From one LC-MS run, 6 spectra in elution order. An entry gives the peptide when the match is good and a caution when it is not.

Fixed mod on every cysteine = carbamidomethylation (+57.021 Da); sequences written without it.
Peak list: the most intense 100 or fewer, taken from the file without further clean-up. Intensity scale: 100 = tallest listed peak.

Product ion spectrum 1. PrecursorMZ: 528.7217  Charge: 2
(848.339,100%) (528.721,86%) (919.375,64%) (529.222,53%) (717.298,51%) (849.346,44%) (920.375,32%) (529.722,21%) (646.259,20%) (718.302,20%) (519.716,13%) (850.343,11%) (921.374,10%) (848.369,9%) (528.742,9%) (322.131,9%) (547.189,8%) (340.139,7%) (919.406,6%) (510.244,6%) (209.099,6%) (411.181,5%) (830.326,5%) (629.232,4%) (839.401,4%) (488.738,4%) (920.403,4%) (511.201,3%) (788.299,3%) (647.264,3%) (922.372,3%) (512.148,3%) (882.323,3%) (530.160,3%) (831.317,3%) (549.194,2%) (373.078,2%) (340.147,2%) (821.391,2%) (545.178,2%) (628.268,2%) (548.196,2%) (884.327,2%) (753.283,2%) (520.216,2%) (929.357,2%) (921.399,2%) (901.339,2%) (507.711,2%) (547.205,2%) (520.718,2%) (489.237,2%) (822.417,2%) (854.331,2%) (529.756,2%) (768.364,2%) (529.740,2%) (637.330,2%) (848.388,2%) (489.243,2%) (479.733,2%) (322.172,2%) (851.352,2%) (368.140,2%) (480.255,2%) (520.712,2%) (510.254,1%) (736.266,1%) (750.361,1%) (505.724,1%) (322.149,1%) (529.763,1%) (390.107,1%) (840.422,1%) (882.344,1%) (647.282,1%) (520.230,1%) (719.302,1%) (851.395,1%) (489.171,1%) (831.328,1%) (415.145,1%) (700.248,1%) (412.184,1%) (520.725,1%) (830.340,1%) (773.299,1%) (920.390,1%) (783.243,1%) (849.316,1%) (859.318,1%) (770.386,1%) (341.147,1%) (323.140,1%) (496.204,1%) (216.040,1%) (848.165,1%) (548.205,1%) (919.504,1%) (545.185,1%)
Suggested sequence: HAMAVY(+79.97)ER
Estimated confidence: 99%
Share of listed intensity explained: 73%
From protein: Pre-mRNA-splicing factor SYF1 (XAB2, Q9HCS7)
Residues: 611-618
Protein's organism: Homo sapiens
Precursor neutral mass: 1055.429 Da
Labelled peaks:
| m/z | ion |
|---|---|
| 322.13 | b3-H2O |
| 340.15 | b3 |
| 368.14 | b6-H2O(2+) |
| 373.08 | internal-Y(+79.97)E |
| 411.18 | b4 |
| 412.18 | b4 isotope |
| 479.73 | precursor-H3PO4(2+) |
| 510.25 | b5 |
| 519.72 | precursor-H2O(2+) |
| 520.22 | precursor-H2O(2+) isotope |
| 520.72 | precursor-H2O(2+) 2nd isotope |
| 528.72 | precursor(2+) |
| 529.22 | precursor(2+) isotope |
| 529.72 | precursor(2+) 2nd isotope |
| 545.19 | internal-MAVY(+79.97) |
| 547.19 | y3 |
| 548.20 | y3 isotope |
| 629.23 | y4-NH3 |
| 646.26 | y4 |
| 647.26 | y4 isotope |
| 717.30 | y5 |
| 718.30 | y5 isotope |
| 719.30 | y5 2nd isotope |
| 753.28 | b6 |
| 830.33 | y6-H2O |
| 831.32 | y6-NH3 |
| 831.33 | y6-H2O isotope |
| 848.34 | y6 |
| 854.33 | a7 |
| 882.32 | b7 |
| 919.38 | y7 |
| 920.38 | y7 isotope |
| 921.37 | y7 2nd isotope |
| 922.37 | y7 3rd isotope |

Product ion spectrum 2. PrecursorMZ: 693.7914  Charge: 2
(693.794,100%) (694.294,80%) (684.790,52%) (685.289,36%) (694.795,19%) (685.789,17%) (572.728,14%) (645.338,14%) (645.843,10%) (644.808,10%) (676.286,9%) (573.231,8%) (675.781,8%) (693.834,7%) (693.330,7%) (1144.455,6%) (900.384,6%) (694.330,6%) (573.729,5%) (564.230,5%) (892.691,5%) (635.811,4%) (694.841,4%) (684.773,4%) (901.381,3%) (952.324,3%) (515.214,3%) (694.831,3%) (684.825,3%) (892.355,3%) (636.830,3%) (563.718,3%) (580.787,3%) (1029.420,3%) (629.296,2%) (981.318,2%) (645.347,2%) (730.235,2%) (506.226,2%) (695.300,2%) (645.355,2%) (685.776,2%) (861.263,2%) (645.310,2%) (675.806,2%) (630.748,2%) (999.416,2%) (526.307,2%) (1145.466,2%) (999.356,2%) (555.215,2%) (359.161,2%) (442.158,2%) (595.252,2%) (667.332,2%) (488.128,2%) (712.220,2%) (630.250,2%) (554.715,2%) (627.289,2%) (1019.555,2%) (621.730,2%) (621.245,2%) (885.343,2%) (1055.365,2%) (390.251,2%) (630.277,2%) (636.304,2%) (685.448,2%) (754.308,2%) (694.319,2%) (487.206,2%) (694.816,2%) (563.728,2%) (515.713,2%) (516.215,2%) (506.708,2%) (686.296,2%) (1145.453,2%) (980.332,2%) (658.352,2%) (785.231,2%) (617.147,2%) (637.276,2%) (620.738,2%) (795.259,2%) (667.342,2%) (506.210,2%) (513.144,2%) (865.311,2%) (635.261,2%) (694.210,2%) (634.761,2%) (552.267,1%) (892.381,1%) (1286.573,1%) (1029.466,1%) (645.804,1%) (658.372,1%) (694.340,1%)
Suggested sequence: ELDEY(+79.97)MHGGKK
Estimated confidence: 99%
Share of listed intensity explained: 64%
From protein: Phosphorylated adapter RNA export protein (PHAX, Q9H814)
Residues: 174-184
Protein's organism: Homo sapiens
Precursor neutral mass: 1385.568 Da
Labelled peaks:
| m/z | ion |
|---|---|
| 487.21 | b4 |
| 506.21 | y8-H2O(2+) |
| 506.71 | y8-NH3(2+) |
| 515.21 | y8(2+) |
| 515.71 | y8(2+) isotope |
| 516.22 | y8(2+) 2nd isotope |
| 526.31 | y5 |
| 563.73 | y9-H2O(2+) |
| 572.73 | y9(2+) |
| 573.23 | y9(2+) isotope |
| 573.73 | y9(2+) 2nd isotope |
| 620.74 | b10(2+) |
| 621.25 | b10(2+) isotope |
| 644.81 | precursor-H3PO4(2+) |
| 645.31 | precursor-H3PO4(2+) isotope |
| 684.79 | precursor-H2O(2+) |
| 685.29 | precursor-H2O(2+) isotope |
| 685.79 | precursor-H2O(2+) 2nd isotope |
| 686.30 | precursor-H2O(2+) 3rd isotope |
| 693.79 | precursor(2+) |
| 694.29 | precursor(2+) isotope |
| 712.22 | b5-H2O |
| 730.24 | b5 |
| 861.26 | b6 |
| 900.38 | y7 |
| 901.38 | y7 isotope |
| 980.33 | b7-H2O |
| 1029.42 | y8 |
| 1055.37 | b8 |
| 1144.46 | y9 |
| 1145.45 | y9 isotope |
| 1145.47 | y9 isotope |

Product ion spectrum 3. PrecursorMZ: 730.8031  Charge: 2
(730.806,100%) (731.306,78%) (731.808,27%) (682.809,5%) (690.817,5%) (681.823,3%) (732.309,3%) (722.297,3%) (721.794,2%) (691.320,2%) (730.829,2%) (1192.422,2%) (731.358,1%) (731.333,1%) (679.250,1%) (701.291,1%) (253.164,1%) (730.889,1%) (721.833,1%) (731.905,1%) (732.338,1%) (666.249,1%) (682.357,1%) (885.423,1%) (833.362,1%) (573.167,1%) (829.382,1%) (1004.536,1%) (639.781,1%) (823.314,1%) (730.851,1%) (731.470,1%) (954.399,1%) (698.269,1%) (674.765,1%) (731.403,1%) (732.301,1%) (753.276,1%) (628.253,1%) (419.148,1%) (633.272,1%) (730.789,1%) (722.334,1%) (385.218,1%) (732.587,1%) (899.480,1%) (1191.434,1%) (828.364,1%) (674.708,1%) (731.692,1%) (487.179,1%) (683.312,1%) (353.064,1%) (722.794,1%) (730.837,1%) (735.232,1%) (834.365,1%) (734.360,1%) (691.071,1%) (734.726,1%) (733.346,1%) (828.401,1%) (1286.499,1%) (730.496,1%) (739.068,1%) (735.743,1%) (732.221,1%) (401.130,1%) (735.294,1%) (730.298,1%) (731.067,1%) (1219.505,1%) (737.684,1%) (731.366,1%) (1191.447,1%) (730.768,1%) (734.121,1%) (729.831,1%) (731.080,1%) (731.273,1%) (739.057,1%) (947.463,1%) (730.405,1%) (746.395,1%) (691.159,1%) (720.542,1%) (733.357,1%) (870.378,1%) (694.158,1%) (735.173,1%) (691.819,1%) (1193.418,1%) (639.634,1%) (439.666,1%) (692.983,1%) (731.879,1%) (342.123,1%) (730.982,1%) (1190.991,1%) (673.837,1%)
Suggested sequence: IRDY(+79.97)SLSGAY(+79.97)R
Estimated confidence: 99%
Share of listed intensity explained: 40%
From protein: Pseudouridylate synthase 7 homolog (PUS7, Q96PZ0)
Residues: 565-575
Protein's organism: Homo sapiens
Precursor neutral mass: 1459.592 Da
Labelled peaks:
| m/z | ion |
|---|---|
| 253.16 | b2-NH3 |
| 385.22 | b3 |
| 401.13 | y2-NH3 |
| 628.25 | b4 |
| 681.82 | precursor-H3PO4(2+) |
| 698.27 | b5-NH3 |
| 721.79 | precursor-H2O(2+) |
| 722.30 | precursor-NH3(2+) |
| 722.79 | precursor-NH3(2+) isotope |
| 730.81 | precursor(2+) |
| 828.36 | b6 |
| 833.36 | y7 |
| 834.37 | y7 isotope |
| 954.40 | b8-H2O |
| 1191.43 | y9 |
| 1286.50 | b10 |

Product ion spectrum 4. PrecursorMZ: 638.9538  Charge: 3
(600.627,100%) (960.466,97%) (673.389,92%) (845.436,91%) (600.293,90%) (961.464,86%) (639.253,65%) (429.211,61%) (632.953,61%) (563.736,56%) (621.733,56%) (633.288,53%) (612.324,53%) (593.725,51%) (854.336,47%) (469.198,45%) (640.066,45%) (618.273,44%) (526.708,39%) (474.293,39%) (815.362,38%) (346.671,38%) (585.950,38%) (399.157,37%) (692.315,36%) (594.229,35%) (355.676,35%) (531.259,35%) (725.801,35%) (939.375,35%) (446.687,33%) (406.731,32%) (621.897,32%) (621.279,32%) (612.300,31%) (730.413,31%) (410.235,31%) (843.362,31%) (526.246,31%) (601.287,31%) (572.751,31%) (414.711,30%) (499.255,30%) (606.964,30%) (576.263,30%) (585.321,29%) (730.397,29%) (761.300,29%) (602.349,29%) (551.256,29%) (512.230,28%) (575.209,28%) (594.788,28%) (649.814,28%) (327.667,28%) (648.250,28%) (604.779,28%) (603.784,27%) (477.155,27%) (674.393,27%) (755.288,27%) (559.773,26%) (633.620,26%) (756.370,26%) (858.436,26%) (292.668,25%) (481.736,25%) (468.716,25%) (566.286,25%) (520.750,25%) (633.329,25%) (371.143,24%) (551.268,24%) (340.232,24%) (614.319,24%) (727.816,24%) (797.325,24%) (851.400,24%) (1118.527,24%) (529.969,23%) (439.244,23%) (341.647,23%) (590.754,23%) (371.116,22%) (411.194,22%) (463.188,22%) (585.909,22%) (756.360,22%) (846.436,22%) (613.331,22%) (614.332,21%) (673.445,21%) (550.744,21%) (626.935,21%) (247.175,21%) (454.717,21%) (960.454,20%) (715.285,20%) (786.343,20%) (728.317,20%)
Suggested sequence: ERGSS(+79.97)LSGTDDGAQEVVK
Estimated confidence: 60%
Other contenders: ERGS(+79.97)SLSGTDDGAQEVVK - 40%
From protein: Brefeldin A-inhibited guanine nucleotide-exchange protein 2 (ARFGEF2, Q9Y6D5)
Residues: 273-290
Protein's organism: Homo sapiens
Precursor neutral mass: 1913.840 Da
Labelled peaks (first sequence):
| m/z | ion |
|---|---|
| 399.16 | b7(2+) |
| 414.71 | y8-NH3(2+) |
| 429.21 | b9-H3PO4(2+) |
| 469.20 | b9-H2O(2+) |
| 474.29 | y4 |
| 526.71 | b10-H2O(2+) |
| 531.26 | y10(2+) |
| 551.26 | y11-NH3(2+) |
| 559.77 | y11(2+) |
| 572.75 | b12-H3PO4(2+) |
| 585.32 | y5-NH3 |
| 602.35 | y5 |
| 612.30 | b6-H3PO4 |
| 621.73 | b12(2+) |
| 632.95 | precursor-H2O(3+) |
| 633.29 | precursor-H2O(3+) isotope |
| 633.62 | precursor-H2O(3+) 2nd isotope |
| 648.25 | b13-H2O(2+) |
| 673.39 | y6 |
| 674.39 | y6 isotope |
| 730.41 | y7 |
| 756.36 | b8-H3PO4 |
| 786.34 | b16-H3PO4(2+) |
| 797.33 | b7 |
| 815.36 | y16(2+) |
| 845.44 | y8 |
| 846.44 | y8 isotope |
| 854.34 | b8 |
| 960.47 | y9 |
| 961.46 | y9 isotope |
| 1118.53 | y11 |

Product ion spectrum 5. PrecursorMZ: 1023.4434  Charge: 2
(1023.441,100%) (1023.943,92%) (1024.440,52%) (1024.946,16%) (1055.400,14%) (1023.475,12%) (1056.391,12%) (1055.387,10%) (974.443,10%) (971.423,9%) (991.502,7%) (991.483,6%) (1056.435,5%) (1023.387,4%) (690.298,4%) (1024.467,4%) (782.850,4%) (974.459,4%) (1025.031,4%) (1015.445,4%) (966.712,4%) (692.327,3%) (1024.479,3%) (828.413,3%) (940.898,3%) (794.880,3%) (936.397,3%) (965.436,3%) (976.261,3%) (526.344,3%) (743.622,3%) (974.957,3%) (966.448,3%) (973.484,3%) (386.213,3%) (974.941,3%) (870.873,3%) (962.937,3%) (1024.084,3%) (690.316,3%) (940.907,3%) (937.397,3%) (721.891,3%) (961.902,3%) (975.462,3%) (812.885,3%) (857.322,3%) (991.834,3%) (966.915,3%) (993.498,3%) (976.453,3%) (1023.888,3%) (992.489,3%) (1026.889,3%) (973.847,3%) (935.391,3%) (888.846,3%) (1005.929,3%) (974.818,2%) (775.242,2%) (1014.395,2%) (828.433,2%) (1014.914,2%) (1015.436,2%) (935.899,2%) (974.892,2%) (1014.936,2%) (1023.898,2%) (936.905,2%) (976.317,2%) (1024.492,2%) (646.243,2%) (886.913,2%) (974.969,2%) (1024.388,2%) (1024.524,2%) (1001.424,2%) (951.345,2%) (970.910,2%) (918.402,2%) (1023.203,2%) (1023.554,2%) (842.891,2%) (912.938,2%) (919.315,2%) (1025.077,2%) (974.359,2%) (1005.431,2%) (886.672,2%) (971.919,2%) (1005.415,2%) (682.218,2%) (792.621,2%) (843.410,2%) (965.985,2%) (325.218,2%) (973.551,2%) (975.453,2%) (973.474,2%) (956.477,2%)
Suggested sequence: KPVTVS(+79.97)PTTPTS(+79.97)PTEGEAS
Estimated confidence: 85%
Other contenders: KPVT(+79.97)VSPTTPTS(+79.97)PTEGEAS - 10%
Share of listed intensity explained: 14%
From protein: Cytoplasmic dynein 1 light intermediate chain 1 (DYNC1LI1, Q9Y6G9)
Residues: 505-523
Protein's organism: Homo sapiens
Precursor neutral mass: 2044.872 Da
Labelled peaks (first sequence):
| m/z | ion |
|---|---|
| 325.22 | b3 |
| 690.30 | y7 |
| 692.33 | b6 |
| 870.87 | b16(2+) |
| 935.39 | b17(2+) |
| 935.90 | b17(2+) isotope |
| 936.40 | b17(2+) 2nd isotope |
| 936.91 | b17(2+) 3rd isotope |
| 961.90 | b18-H2O(2+) |
| 970.91 | b18(2+) |
| 973.47 | b9-H2O |
| 974.44 | precursor-H3PO4(2+) |
| 974.46 | b9-NH3 |
| 991.48 | b9 |
| 992.49 | b9 isotope |
| 993.50 | b9 2nd isotope |
| 1014.91 | precursor-NH3(2+) |
| 1055.39 | y10 |
| 1056.39 | y10 isotope |

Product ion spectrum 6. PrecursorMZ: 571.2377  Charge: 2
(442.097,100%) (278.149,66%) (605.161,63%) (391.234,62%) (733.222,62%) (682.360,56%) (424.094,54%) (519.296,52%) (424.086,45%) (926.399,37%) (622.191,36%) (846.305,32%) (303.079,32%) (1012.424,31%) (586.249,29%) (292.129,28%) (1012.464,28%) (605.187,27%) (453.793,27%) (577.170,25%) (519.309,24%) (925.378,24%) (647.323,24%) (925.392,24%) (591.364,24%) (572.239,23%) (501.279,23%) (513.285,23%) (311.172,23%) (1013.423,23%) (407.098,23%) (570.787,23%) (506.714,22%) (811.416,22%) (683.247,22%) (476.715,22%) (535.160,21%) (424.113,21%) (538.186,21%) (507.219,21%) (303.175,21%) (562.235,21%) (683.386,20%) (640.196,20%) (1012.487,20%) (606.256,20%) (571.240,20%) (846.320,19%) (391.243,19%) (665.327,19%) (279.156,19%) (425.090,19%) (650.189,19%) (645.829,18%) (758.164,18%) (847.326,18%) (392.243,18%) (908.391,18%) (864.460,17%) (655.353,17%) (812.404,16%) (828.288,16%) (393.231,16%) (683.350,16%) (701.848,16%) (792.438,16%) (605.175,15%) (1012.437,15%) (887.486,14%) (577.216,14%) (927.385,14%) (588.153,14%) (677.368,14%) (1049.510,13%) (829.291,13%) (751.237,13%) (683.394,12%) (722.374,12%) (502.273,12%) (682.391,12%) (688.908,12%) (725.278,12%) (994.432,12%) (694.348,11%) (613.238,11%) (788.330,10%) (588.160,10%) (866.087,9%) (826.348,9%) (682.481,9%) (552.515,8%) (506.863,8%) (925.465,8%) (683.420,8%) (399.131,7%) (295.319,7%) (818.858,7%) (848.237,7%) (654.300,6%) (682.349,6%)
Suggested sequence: ESY(+79.97)YQLMK
Estimated confidence: 99%
Share of listed intensity explained: 34%
From protein: Spermidine synthase (SRM, P19623)
Residues: 187-194
Protein's organism: Homo sapiens
Precursor neutral mass: 1140.461 Da
Labelled peaks:
| m/z | ion |
|---|---|
| 278.15 | y2 |
| 391.23 | y3 |
| 442.10 | b3-H2O |
| 502.27 | y4-NH3 |
| 506.71 | y7(2+) |
| 507.22 | y7(2+) isotope |
| 519.30 | y4 |
| 535.16 | internal-Y(+79.97)YQ |
| 562.24 | precursor-H2O(2+) |
| 571.24 | precursor(2+) |
| 605.16 | b4-H2O |
| 622.19 | internal-SY(+79.97)YQ |
| 665.33 | y5-NH3 |
| 682.36 | y5 |
| 733.22 | b5-H2O |
| 751.24 | b5 |
| 846.31 | b6-H2O |
| 925.39 | y6 |
| 1012.42 | y7 |

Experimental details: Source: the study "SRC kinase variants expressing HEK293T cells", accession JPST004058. The sample was prepared from Homo sapiens. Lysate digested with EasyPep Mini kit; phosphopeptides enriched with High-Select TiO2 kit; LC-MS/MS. Experimental condition: strain: HEK293T; material: cell lysate; extract: TiO2 phosphopeptide enrichment. The sample was digested using trypsin.